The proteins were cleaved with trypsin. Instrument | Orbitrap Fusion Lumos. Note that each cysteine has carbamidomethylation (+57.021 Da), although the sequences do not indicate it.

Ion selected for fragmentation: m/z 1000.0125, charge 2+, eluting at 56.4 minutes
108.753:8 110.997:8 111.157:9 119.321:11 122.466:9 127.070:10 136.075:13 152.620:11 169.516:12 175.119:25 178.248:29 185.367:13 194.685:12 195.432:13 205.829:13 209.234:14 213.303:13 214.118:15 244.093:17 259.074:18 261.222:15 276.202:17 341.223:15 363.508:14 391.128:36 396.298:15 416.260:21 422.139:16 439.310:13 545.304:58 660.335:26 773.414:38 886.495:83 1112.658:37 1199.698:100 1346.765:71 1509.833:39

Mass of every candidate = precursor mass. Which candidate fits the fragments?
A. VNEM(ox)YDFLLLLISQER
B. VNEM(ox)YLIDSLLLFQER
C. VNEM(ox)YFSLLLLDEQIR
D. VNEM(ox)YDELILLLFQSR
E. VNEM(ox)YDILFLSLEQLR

Answer: C
Tally of matched b and y ions: 4 for A, 4 for B, 11 for C, 4 for D and 6 for E.

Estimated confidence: 99%
Peak identities: imm Y = 136.075, y_1 = 175.119, b_2 = 214.118, NE internal = 244.093, NEM(ox) internal = 391.128, y_3 = 416.260, y_4 = 545.304, y_5 = 660.335, y_6 = 773.414, y_7 = 886.495, y_9 = 1112.658, y_10 = 1199.698, y_11 = 1346.765, y_12 = 1509.833